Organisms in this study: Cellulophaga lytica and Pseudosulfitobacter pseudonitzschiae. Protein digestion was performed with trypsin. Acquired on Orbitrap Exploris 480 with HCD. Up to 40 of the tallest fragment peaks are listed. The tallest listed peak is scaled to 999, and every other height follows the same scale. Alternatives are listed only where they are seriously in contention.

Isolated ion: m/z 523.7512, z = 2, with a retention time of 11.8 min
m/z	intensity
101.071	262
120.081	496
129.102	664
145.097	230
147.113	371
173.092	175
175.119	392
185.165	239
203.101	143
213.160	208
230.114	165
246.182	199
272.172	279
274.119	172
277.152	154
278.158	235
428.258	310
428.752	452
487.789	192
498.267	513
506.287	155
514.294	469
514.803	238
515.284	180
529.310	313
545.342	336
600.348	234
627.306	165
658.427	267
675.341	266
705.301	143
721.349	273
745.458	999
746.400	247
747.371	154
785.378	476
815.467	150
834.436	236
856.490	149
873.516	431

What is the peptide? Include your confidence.
FNGTEPEPR, high

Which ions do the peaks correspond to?
y1 (175.119), y2 (272.172), y4 (498.267), y5 (627.306), y7 (785.378), imm. F (120.081)

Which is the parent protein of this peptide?
3-mercaptopyruvate sulfurtransferase (Celly_2187, F0RF33, Cellulophaga lytica), residues 179 to 187.